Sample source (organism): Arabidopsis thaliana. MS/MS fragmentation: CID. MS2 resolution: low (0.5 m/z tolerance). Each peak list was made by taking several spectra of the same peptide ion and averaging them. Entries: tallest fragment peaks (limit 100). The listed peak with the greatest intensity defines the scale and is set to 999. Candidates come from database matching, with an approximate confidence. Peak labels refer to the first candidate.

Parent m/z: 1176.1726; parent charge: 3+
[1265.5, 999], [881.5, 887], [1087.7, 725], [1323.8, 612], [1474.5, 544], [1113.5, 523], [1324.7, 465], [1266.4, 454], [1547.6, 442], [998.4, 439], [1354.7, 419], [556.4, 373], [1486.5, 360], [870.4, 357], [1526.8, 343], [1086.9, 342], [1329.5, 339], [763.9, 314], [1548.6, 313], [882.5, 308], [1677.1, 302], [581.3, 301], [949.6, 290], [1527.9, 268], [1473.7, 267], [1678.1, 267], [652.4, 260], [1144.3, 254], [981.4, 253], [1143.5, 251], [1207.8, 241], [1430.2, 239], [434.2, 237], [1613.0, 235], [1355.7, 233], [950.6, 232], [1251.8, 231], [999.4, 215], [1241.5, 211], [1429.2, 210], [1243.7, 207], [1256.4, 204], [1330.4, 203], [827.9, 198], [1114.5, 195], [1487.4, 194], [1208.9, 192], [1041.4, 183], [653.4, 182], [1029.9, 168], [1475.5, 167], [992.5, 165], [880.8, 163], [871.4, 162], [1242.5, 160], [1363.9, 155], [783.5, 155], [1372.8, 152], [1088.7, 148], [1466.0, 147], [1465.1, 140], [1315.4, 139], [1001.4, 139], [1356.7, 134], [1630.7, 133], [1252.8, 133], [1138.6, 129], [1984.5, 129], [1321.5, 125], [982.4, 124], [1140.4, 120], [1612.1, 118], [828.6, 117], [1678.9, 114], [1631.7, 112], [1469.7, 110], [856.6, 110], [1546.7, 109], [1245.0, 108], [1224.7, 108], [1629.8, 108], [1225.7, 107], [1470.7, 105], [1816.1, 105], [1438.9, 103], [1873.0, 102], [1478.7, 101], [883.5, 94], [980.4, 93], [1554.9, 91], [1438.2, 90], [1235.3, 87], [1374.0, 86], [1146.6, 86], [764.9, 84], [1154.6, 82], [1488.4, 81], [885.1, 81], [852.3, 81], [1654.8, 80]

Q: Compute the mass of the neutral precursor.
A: Subtract 1.00728 from the m/z and multiply the result by 3: 3525.496 Da.

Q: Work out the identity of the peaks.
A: 434.2 y4 | 581.3 y5 | 652.4 y6 | 783.5 y7 | 870.4 y8 | 998.4 y9 | 1113.5 y10 | 1241.5 y11 | 1354.7 y12 | 1469.7 y13 | 1629.8 y14 | 1243.7 y22++ | 1323.8 y23++ | 1486.5 y26++ | 1554.9 y27++ | 556.4 b2 | 881.5 b5 | 1041.4 b6 | 1251.8 b8 | 1526.8 b10 | 763.9 b10++ | 1654.8 b11 | 827.9 b11++ | 856.6 b12++ | 885.1 b13++ | 949.6 b14++ | 1086.9 b16++ | 1143.5 b17++ | 1207.8 b18++ | 1265.5 b19++ | 1329.5 b20++ | 1372.8 b21++ | 1473.7 b23++ | 1547.6 b24++ | 1677.1 b27++ | 981.4 y9-NH3 | 1138.6 b7 or y20++ | 871.4 y8 13C | 882.5 b5 13C | 982.4 y9-NH3 13C | 999.4 y9 13C | 1114.5 y10 13C | 1242.5 y11 13C | 1252.8 b8 13C | 1355.7 y12 13C | 1470.7 y13 13C | 1527.9 b10 13C | 1630.7 y14 13C

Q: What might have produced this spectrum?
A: (+304.21)-NHPLDC(+57.02)PIC(+57.02)DQGGEC(+57.02)DLQDQSMAFGSDR
Reliability: 0.99